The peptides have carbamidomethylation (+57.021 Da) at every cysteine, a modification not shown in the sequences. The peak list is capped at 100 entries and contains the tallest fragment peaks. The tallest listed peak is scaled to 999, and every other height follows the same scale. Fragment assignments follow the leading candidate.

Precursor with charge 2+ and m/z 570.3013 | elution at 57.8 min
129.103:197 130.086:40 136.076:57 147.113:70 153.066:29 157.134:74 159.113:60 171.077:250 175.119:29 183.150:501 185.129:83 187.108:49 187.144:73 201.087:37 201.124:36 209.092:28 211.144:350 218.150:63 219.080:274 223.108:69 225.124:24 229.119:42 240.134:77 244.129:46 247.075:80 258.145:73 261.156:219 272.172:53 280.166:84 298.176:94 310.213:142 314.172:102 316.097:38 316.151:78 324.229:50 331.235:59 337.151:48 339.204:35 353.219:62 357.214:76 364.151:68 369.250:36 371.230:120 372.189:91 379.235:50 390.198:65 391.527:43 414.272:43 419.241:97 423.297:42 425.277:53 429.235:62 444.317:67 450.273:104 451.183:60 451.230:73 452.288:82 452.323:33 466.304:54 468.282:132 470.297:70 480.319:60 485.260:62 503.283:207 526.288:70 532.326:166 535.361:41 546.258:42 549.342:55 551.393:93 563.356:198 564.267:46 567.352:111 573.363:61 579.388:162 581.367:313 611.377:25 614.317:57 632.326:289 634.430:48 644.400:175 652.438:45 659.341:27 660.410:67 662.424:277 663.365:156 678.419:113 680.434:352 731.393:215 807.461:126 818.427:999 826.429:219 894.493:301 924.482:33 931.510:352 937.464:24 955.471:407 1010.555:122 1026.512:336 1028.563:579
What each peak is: {"175.119": "y1", "272.172": "y2", "419.241": "y3", "532.326": "y4", "663.365": "y5", "826.429": "y6", "955.471": "y7", "1026.512": "y8", "185.129": "b2", "314.172": "b3", "937.464": "y7-H2O", "157.134": "a2", "136.076": "immonium Y"}
Peptide call: IAEYMLFPR
Confidence in the match: 90%
Not ruled out: n/a
PTMs: none | Molecular formula: C54H82N12O13S | Matched intensity: 15% | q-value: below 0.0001 | Measured neutral mass: 1138.588 Da
Likely also present: EKLPLVPLSVELENK (3+, m/z 570.00): y1 147.113, b2 258.145, y2 261.156, b3 371.230, y3 390.198, b4 468.282, y4 503.283, b5 581.367, y5 632.326, b6 680.434, y6 731.393, y7 818.427, y8 931.510, y9 1028.563

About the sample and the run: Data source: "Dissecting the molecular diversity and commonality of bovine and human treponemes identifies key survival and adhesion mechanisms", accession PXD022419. Experimental condition: organism: Treponema phagedenis; material: cell pellet. Digestion enzyme: trypsin. The experiment used Q Exactive as its mass spectrometer.